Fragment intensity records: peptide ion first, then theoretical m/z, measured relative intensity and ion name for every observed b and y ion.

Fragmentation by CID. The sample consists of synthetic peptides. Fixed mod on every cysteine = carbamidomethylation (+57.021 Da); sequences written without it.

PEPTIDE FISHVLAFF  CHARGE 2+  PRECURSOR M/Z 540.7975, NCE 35
166.086	25	y1+
261.160	4	b2+
313.155	47	y2+
384.192	12	y3+
384.724	2	b7++
458.258	30	b8++
467.263	1	y8++
485.251	2	b4+
497.276	4	y4+
584.319	6	b5+
596.344	1	y5+
697.403	31	b6+
768.440	63	b7+
820.435	17	y7+
915.509	100	b8+

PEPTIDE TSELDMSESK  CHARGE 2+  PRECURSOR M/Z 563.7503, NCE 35
189.087	18	b2+
234.145	11	y2+
318.130	17	b3+
363.187	10	y3+
431.214	23	b4+
450.219	32	y4+
469.710	38	y8++
513.226	9	y9++
546.241	36	b5+
581.260	28	y5+
677.281	11	b6+
696.287	86	y6+
764.313	4	b7+
809.371	76	y7+
893.356	10	b8+
938.414	100	y8+
980.388	4	b9+
1025.446	7	y9+

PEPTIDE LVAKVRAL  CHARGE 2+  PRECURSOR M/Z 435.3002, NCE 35
213.160	26	b2+
284.197	7	b3+
293.705	6	y5++
329.224	87	y6++
334.234	6	b6++
359.240	10	y3+
369.753	6	b7++
378.758	56	y7++
412.292	5	b4+
458.309	47	y4+
511.360	3	b5+
586.404	24	y5+
657.441	100	y6+
756.509	2	y7+

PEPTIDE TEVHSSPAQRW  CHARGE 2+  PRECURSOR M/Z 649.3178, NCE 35
231.098	6	b2+
330.166	3	b3+
361.198	5	y2+
467.225	38	b4+
484.738	64	y8++
489.257	3	y3+
534.273	63	y9++
547.273	31	b10++
554.257	24	b5+
560.294	4	y4+
598.794	4	y10++
641.289	42	b6+
657.347	48	y5+
744.379	53	y6+
809.379	2	b8+
831.411	100	y7+
937.437	5	b9+
968.470	23	y8+
1067.538	4	y9+

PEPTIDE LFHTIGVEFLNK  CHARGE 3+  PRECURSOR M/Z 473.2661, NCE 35
147.113	2	y1+
187.624	5	y3++
261.160	36	b2+
306.679	5	b5++
325.679	7	y5++
335.190	2	b6++
374.240	34	y3+
375.213	23	y6++
384.724	17	b7++
398.219	4	b3+
403.724	7	y7++
449.245	21	b8++
460.266	6	y8++
499.266	5	b4+
510.790	2	y9++
521.308	95	y4+
522.779	38	b9++
579.321	7	b10++
612.350	15	b5+
636.343	7	b11++
650.351	100	y5+
652.854	18	y11++
669.372	23	b6+
749.419	5	y6+
768.440	33	b7+
806.441	17	y7+
897.483	12	b8+
1044.551	3	b9+

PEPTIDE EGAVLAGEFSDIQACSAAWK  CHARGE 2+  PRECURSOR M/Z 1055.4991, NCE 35
333.192	7	y2+
357.177	7	b4+
404.229	10	y3+
470.261	12	b5+
475.266	7	y4+
541.298	14	b6+
562.298	26	y5+
598.320	12	b7+
618.788	5	y11++
692.322	7	y12++
722.329	45	y6+
727.362	24	b8+
756.843	5	y13++
785.354	12	y14++
793.366	76	y7+
820.872	5	y15++
874.430	36	b9+
877.414	40	y16++
921.425	71	y8+
926.949	17	y17++
961.463	19	b10+
962.467	26	y18++
990.978	31	y19++
1034.509	45	y9+
1076.490	14	b11+
1149.536	48	y10+
1189.573	48	b12+
1236.568	100	y11+
1317.632	31	b13+
1383.636	79	y12+
1388.669	26	b14+
1512.679	19	y13+
1548.700	10	b15+
1569.700	83	y14+
1635.732	7	b16+
1640.737	43	y15+
1706.769	5	b17+
1753.821	17	y16+
1777.806	24	b18+
1852.890	2	y17+
1963.885	7	b19+

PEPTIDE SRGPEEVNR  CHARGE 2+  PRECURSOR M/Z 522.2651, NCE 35
175.119	15	y1+
244.140	25	b2+
259.140	1	y4++
289.162	6	y2+
301.162	12	b3+
372.188	4	y6++
388.230	52	y3+
400.698	4	y7++
435.209	7	b8++
478.749	3	y8++
517.273	19	y4+
527.257	10	b5+
656.300	69	b6+
743.368	18	y6+
755.368	19	b7+
800.390	100	y7+
869.411	33	b8+

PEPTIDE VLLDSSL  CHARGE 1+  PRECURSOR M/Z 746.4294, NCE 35
213.160	5	b2+
219.134	3	y2+
306.166	5	y3+
326.244	11	b3+
421.193	19	y4+
441.271	57	b4+
528.303	58	b5+
534.277	72	y5+
615.335	100	b6+
647.361	7	y6+

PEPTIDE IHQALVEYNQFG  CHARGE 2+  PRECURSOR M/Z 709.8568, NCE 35
223.108	5	y2+
251.150	3	b2+
331.703	1	b6++
351.166	4	y3+
379.209	4	b3+
396.224	2	b7++
450.246	8	b4+
465.209	13	y4+
477.756	3	b8++
534.777	15	b9++
563.330	32	b5+
598.807	35	b10++
628.273	24	y5+
653.315	20	y11++
662.398	100	b6+
672.341	98	b11++
757.315	48	y6+
791.441	38	b7+
856.384	14	y7+
954.504	31	b8+
969.468	5	y8+
1040.505	1	y9+
1068.547	11	b9+
1168.563	3	y10+
1196.606	27	b10+